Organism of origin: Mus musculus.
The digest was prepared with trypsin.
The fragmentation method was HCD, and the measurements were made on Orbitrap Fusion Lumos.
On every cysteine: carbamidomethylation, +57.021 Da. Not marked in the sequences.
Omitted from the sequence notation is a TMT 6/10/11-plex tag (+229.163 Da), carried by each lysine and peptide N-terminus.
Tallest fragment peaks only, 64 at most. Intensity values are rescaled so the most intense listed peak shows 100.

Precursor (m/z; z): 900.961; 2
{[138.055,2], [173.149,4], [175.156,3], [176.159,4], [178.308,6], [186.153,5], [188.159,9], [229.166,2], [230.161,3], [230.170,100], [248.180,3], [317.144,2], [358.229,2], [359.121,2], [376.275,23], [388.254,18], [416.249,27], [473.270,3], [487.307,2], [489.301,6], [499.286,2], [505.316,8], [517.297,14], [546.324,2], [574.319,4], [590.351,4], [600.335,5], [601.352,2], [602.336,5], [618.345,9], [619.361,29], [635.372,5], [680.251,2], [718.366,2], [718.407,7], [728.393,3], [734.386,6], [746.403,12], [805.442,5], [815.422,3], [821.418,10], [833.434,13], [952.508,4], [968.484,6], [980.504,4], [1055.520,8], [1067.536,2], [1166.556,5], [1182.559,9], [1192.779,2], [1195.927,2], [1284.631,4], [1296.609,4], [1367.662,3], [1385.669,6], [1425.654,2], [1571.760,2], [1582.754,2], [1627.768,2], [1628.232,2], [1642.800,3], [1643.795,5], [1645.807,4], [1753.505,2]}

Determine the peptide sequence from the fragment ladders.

Taking the precursor at m/z 900.961 with its charge of 2+, we get a neutral mass of 1799.907 Da.

The y ladder begins at 19.018 (water plus a proton) and is read from the C-terminus:
y1 376.275: +357.257 = K(+229.16)
y2 505.316: +129.041 = E
y3 619.361: +114.045 = N
y4 734.386: +115.025 = D
y5 821.418: +87.032 = S
y6 968.484: +147.066 = F
y7 1055.520: +87.036 = S
y9 1284.631: +229.111 = a gap consistent with Q + T
y10 1385.669: +101.038 = T
Step from the last y ion to MH+: 415.25 = W with the terminal +229.16

b ions, from the N-terminus, starting at a proton (1.007):
b1 416.249: +415.242 = W with the terminal +229.16
b2 517.297: +101.048 = T
b3 618.345: +101.048 = T
b4 746.403: +128.058 = Q
b5 833.434: +87.031 = S
b6 980.504: +147.070 = F
b7 1067.536: +87.032 = S
b8 1182.559: +115.023 = D
b9 1296.609: +114.050 = N
b10 1425.654: +129.045 = E
Delta (MH+ - H2O - last b): 357.25 = K(+229.16)

The assignment is WTTQSFSDNEK, and calculation gives its mass as 1799.910 Da.

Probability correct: 99%
Peaks accounted for:
230.170 whole tag
619.361 y3
416.249 b1
376.275 y1
388.254 a1
517.297 b2
833.434 b5
746.403 b4
821.418 y5
618.345 b3
1182.559 b8
1055.520 y7
505.316 y2
718.407 a4
1385.669 y10
734.386 y4
968.484 y6
489.301 a2
1166.556 y8-NH3
600.335 b3-H2O
805.442 a5
602.336 y3-NH3
952.508 a6
1284.631 y9
1296.609 b9
980.504 b6
590.351 a3
728.393 b4-H2O
815.422 b5-H2O
1367.662 y10-H2O
499.286 b2-H2O
1067.536 b7
601.352 y3-H2O
359.121 internal-DNE
487.307 y2-H2O
317.144 internal-TQS
1425.654 b10